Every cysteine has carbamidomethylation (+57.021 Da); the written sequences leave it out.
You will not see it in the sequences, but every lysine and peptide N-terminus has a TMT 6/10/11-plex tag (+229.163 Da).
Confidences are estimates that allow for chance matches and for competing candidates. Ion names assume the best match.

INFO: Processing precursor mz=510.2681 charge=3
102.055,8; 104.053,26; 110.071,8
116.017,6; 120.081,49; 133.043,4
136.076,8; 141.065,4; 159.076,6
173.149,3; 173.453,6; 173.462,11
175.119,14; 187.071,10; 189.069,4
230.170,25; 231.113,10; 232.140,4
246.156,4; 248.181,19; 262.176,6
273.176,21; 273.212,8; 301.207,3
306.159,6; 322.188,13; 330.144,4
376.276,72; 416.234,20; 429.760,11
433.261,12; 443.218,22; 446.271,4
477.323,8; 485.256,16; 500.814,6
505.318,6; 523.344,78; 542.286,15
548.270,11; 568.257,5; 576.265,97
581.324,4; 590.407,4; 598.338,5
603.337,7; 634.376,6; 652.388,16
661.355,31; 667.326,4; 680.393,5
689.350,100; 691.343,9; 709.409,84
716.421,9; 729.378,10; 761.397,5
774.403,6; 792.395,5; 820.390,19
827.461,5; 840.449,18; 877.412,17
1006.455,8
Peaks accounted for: [(102.055, "immonium E"), (104.053, "immonium M"), (120.081, "immonium F"), (133.043, "immonium C(cam)"), (159.076, "int. GE-28"), (187.071, "int. GE"), (189.069, "int. MG"), (230.170, "intact tag"), (262.176, "y(2)^2"), (273.212, "a(1)"), (301.207, "b(1)"), (376.276, "y(1)"), (416.234, "b(2)"), (523.344, "y(2)"), (548.270, "a(3)"), (576.265, "b(3)"), (634.376, "y(3)-18"), (652.388, "y(3)"), (661.355, "a(4)"), (689.350, "b(4)"), (709.409, "y(4)"), (792.395, "a(5)"), (820.390, "b(5)"), (840.449, "y(5)"), (877.412, "b(6)"), (1006.455, "b(7)")]
Peptide: ADCLMGEFK
Match confidence: 99%
PTMs: only the fixed ones
Formula: C61[13C]8H111N13[15N]2O19S2
Calculated monoisotopic mass: 1527.7831 Da
Error: -0.4 ppm
Matched intensity: 70%
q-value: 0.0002
Observed mass: 1527.782 Da
Order taken from the database: none

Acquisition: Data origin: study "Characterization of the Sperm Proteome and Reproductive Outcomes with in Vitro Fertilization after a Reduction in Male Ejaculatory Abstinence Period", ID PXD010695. Source organism: Homo sapiens. The sample: material: sperm from semen; clinical group: normal. Proteins were proteolysed with trypsin. Data were collected with HCD fragmentation on Orbitrap Fusion.